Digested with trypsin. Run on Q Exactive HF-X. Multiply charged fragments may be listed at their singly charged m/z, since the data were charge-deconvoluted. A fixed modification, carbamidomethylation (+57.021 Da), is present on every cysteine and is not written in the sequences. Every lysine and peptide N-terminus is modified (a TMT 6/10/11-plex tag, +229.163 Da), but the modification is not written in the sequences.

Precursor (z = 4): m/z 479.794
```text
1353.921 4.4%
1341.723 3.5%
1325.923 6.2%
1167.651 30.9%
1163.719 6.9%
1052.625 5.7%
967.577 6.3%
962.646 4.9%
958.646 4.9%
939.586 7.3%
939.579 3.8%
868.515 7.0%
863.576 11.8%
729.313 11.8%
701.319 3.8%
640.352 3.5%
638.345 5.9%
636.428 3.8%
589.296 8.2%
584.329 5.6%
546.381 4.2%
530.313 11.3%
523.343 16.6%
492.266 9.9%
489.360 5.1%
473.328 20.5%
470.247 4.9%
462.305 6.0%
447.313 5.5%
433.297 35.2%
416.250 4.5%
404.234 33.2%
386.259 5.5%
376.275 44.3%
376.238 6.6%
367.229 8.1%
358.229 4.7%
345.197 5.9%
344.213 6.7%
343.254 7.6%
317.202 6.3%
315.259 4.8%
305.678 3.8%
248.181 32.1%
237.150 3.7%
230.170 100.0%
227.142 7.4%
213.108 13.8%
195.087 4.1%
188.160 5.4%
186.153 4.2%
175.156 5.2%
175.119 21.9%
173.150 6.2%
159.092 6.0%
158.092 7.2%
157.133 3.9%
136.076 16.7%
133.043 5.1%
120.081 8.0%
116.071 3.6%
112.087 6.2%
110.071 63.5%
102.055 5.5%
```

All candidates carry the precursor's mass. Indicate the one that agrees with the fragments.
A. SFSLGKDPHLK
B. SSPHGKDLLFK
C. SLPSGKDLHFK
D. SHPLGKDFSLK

Answer: B
Matched b and y ions stand at 3 for A, 9 for B, 3 for C and 3 for D.

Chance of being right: 99%
Ion assignments:
- immonium H, 110.071
- immonium F, 120.081
- tag ion, 230.170
- b1, 317.202
- a2, 376.238
- y1, 376.275
- b2, 404.234
- y2, 523.343
- int GKD, 530.313
- b7++, 584.329
- y3, 636.428
- b4, 638.345
- b6, 1052.625
- b7, 1167.651